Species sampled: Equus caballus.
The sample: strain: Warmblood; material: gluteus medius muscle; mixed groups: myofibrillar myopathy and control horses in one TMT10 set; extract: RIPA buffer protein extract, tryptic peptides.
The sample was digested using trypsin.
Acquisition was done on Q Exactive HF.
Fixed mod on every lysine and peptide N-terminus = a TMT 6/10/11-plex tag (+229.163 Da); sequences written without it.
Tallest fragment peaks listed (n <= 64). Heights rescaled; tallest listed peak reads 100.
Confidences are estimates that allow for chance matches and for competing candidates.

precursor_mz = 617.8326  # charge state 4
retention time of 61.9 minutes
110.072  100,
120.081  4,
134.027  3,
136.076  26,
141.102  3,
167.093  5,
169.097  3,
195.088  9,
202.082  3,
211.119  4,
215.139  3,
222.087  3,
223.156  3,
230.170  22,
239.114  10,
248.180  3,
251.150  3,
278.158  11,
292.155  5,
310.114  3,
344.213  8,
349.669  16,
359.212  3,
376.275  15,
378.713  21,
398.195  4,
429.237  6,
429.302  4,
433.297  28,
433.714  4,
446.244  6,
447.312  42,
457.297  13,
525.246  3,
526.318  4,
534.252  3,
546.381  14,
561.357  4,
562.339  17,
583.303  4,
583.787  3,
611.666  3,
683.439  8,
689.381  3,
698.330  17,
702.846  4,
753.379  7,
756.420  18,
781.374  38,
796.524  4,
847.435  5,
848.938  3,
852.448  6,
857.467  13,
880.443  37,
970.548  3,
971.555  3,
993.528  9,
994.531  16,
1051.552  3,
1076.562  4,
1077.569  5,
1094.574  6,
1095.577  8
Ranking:
1. ESHDPASNVYTLELHIGK (0.99)
Modified residues: only the fixed ones | Theoretical neutral mass: 2467.3113 Da | Error: -4.0 ppm | Bonds covered: 13 of 17 | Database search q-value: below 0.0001 | Protein match: Myosin-binding protein C, fast-type (MYBPC2, A0A3Q2KR66) | Organism: Equus caballus | Precursor neutral mass: 2467.301 Da
Peak labels: 110.072 = imm H; 433.297 = y2; 136.076 = imm Y; 230.170 = tag ion; 698.330 = b4; 349.669 = b4^2+; 376.275 = y1; 546.381 = y3; 683.439 = y4; 446.244 = b2; 292.155 = b3^2+; 433.714 = b6^2+; 796.524 = y5; 398.195 = b5^2+; 583.303 = b3; 534.252 = b8^2+; 525.246 = b8-H2O^2+; 583.787 = b9^2+; 359.212 = b1